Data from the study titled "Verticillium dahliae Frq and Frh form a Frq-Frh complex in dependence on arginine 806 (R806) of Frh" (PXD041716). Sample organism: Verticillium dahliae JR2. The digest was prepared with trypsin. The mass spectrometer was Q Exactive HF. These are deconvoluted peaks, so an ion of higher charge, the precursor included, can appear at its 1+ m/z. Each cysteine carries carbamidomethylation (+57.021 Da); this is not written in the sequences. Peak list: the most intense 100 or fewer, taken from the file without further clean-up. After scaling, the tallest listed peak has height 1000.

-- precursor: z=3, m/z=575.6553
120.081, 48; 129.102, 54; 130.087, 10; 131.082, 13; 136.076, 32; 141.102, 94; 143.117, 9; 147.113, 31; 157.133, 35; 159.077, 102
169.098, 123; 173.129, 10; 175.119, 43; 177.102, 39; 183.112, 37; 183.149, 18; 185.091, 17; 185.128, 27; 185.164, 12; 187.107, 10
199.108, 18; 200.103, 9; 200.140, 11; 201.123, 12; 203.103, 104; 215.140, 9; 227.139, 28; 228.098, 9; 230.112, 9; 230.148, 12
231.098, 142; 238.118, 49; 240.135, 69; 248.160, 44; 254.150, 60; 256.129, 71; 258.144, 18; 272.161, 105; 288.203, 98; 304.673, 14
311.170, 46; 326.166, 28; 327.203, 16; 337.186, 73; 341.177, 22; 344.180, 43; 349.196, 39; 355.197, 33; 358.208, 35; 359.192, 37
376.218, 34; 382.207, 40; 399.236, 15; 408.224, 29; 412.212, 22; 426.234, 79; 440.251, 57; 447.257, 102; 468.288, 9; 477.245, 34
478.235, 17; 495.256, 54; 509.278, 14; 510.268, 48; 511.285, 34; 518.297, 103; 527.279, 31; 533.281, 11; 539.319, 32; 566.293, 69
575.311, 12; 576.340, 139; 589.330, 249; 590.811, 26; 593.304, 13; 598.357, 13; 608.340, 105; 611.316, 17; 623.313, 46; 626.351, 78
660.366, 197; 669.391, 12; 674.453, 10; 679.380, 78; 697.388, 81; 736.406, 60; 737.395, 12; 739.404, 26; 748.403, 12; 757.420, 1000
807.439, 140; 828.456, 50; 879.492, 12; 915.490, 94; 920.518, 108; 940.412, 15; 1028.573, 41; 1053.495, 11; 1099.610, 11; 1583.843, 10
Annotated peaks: y1 147.11, y2 248.16, y3 376.22, y4 447.26, y5 518.30, y6 589.33, y7 660.37, y8 757.42, y9 828.46, y10 915.49, y11 1028.57, y12 1099.61, b2 159.08, b3 272.16, b5 440.25, b6 527.28, b7 626.35, b8 697.39, y1-H2O 129.10, y1-NH3 130.09, y2-H2O 230.15, y3-H2O 358.21, y3-NH3 359.19, y8-H2O 739.40, b3-H2O 254.15, b7-H2O 608.34, b8-H2O 679.38, b10-H2O 879.49, a2 131.08, a7 598.36, a8 669.39, PA-CO internal 141.10, AL-CO internal 157.13, PA internal 169.10, LS-CO internal 173.13, LS-H2O internal 183.11, AL internal 185.13, SV internal 187.11, AQ internal 200.10, LS internal 201.12, QT internal 230.11, PAS-H2O internal 238.12, APA internal 240.14, PAS internal 256.13, ASV internal 258.14, APAA internal 311.17, PASV internal 355.20, PAAAA internal 382.21, PASVA internal 426.23, PAAAAQ internal 510.27, PASVAL internal 539.32
Match: TGLPASVALSAPAAAAQTK
P(correct): 99%
Could also be: -
Modifications: none
Formula: C75H129N21O25
Calculated monoisotopic mass: 1723.9468 Da
Error: -1.6 ppm
Matched intensity: 67%
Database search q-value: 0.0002
Residues the ladder does not order: T1-G2, P4-A5